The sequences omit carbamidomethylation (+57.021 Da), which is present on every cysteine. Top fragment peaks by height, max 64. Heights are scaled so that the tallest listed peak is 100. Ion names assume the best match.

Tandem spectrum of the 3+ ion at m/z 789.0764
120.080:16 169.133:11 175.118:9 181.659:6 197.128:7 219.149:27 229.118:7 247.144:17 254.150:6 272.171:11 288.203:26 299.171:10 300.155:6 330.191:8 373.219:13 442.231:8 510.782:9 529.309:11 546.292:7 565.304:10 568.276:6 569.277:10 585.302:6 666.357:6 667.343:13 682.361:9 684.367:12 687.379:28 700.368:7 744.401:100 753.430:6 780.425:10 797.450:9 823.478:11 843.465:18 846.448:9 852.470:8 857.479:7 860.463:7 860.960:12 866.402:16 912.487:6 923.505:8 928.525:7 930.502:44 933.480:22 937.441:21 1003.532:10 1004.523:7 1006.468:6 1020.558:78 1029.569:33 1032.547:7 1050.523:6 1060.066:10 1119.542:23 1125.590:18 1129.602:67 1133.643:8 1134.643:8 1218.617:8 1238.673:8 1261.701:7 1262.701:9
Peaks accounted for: 1129.602 y10 | 288.203 y2 | 1119.542 b11-H2O | 933.480 y8 | 937.441 b9 | 866.402 b8 | 667.343 b13++ | 565.304 y10++ | 569.277 b11++ | 846.448 y7 | 175.118 y1 | 442.231 internal PVSGT | 1218.617 b12-H2O | 1032.547 y9 | 1050.523 b10
Proposed sequence: LQTHGDDVALSVPVSGTWVDIR (prob. 0.99)
Modified residues: none
Chemical formula: C104H165N29O34
Theoretical neutral mass: 2364.2074 Da
Error: -0.0 ppm
Source protein: Probable fatty acid synthase Fas (Fatty acid synthetase) (fas, P95029)
Position in protein: 982-1003
Neutral mass: 2364.207 Da
Further peaks fit a co-eluting peptide: NALNTAVIGGVDLVVSVGGTGVTPR (3+, m/z 789.44): 272.171 y2 | 299.171 b3 | 373.219 y3 | 529.309 y5 | 585.302 b6 | 684.367 b7 | 687.379 y7 | 744.401 y8 | 797.450 b8 | 843.465 y9 | 930.502 y10 | 1029.569 y11 | 1125.590 b12 | 1238.673 b13

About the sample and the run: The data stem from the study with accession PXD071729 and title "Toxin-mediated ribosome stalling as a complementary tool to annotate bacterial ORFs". The sample derives from Mycobacterium tuberculosis H37Rv. The enzyme used for digestion was trypsin. Data were collected on Orbitrap Eclipse.